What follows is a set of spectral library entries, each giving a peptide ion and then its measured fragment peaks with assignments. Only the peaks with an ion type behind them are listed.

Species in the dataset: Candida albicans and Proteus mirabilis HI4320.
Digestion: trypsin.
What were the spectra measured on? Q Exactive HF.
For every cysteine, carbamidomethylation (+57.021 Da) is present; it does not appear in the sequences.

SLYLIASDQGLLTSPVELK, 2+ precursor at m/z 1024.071
129.103 11 y1-H2O
130.086 6 y1-NH3
136.076 100 imm(Y)
147.113 9 y1
169.134 9 internal-PV-CO
173.129 30 a2
185.129 7 internal-IA
197.129 20 internal-PV
199.181 7 internal-LI-CO
201.123 41 b2
227.176 10 internal-LI
249.160 23 internal-LY-CO
260.197 14 y2
277.154 27 internal-LY
326.171 25 internal-PVE
346.176 8 b3-H2O
364.186 99 b3
371.230 15 y3-H2O
389.241 10 y3
413.205 10 internal-SPVE
439.253 7 internal-PVEL
449.277 10 a4
459.259 15 b4-H2O
477.270 33 b4
585.360 54 y5
672.393 27 y6
773.438 23 y7
886.524 13 y8
1056.639 10 y10
1457.783 10 y14
Chance of being right: 99%